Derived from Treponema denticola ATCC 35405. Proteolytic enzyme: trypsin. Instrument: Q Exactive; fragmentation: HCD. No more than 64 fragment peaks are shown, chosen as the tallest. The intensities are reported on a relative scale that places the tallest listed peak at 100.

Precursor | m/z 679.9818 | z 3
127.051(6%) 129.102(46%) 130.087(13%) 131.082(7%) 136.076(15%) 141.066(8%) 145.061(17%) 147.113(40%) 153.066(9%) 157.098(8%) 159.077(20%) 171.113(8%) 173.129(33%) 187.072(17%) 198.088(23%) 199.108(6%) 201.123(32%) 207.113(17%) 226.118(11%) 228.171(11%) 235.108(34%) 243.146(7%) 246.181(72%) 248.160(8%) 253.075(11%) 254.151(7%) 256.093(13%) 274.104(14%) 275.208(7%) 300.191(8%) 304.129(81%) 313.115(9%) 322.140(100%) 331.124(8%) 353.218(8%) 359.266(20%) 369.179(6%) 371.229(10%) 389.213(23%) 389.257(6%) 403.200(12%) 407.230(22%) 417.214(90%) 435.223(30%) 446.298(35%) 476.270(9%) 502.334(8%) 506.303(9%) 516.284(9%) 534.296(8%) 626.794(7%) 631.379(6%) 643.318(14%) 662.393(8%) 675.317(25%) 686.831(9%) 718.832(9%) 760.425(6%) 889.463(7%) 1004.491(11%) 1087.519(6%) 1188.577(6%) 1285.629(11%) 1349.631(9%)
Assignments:
- 129.102: y1-H2O
- 147.113: y1
- 675.317: y11^2
- 198.088: b3-H2O
- 145.061: b2
- 643.318: y11-CH4SO^2
- 130.087: y1-NH3
- 1004.491: y8
- 1285.629: y11-CH4SO
- 313.115: b4-H2O
- 718.832: y12^2
- 1349.631: y11
- 686.831: y12-CH4SO^2
- 502.334: y4
- 331.124: b4
- 626.794: y10^2
- 275.208: y2
- 889.463: y7
- 1188.577: y10-CH4SO
- 127.051: b2-H2O
- 760.425: y6
- 631.379: y5
Proposed peptide: GSADASLSPTM[Oxidation]DEEEINKK (confidence 99%)
PTMs: oxidation on M11 | Theoretical neutral mass: 2036.9208 Da | Mass error: +1.3 ppm | Bonds covered: 12 of 18 | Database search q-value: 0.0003 | Neutral mass: 2036.924 Da | Residues whose order the peaks leave open: G1-S2, A3-D4, A5-L7, T10-M11, I16-N17